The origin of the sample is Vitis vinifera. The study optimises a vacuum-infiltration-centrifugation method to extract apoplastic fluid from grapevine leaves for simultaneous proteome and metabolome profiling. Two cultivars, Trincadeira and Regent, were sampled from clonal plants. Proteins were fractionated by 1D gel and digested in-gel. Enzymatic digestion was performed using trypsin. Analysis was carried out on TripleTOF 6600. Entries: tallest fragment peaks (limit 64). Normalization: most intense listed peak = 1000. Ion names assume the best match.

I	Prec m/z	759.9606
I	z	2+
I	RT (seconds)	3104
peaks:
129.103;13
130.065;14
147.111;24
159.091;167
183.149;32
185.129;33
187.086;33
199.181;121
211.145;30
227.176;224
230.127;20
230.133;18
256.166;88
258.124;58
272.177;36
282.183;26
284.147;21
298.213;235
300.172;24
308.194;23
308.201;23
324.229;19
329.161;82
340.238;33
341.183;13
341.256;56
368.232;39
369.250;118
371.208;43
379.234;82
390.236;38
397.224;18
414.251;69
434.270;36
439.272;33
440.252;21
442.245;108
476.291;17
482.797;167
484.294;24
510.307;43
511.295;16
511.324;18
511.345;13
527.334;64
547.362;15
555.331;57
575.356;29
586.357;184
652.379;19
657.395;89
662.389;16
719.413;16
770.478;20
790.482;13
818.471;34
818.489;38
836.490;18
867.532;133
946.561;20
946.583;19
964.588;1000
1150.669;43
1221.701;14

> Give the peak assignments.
{"y1 +K": 147.111, "y4 +SGV": 390.236, "y6 +PV": 586.357, "y7 +A": 657.395, "y8 +I": 770.478, "y9 +P": 867.532, "y9 2+": 434.270, "y10 +P": 964.588, "y10 2+": 482.797, "y11 +W": 1150.669, "y12 +A": 1221.701, "b2 +IL": 227.176, "b3 +A": 298.213, "b4 +A": 369.250, "b5 +W": 555.331, "b6 +P": 652.379, "y1-H2O": 129.103, "a2": 199.181, "a4": 341.256, "a5": 527.334, "int(PI-CO)": 183.149, "int(LA)": 185.129, "int(PI)": 211.145, "int(AW-CO)": 230.127, "int(LAA)": 256.166, "int(AW)": 258.124, "int(PIA)": 282.183, "int(PPI)": 308.201, "int(AAW)": 329.161, "int(PVSG)": 341.183, "int(PPIA)": 379.234, "int(PVSGV)": 440.252, "int(LAAW)": 442.245, "int(PPIAP)": 476.291, "int(PPIAPV)": 575.356, "imm W": 159.091}

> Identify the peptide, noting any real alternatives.
ILAAWPPIAPVSGVK - 0.99

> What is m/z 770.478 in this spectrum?
m/z 770.478 is due to y8, that is, the last 8 residues (IAPVSGVK), charge 1+.

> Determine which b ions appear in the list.
b2, b3, b4, b5 and b6.

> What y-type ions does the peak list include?
y1, y4, y6, y7, y8, y9, y10, y11 and y12.

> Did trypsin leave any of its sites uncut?
Zero missed sites.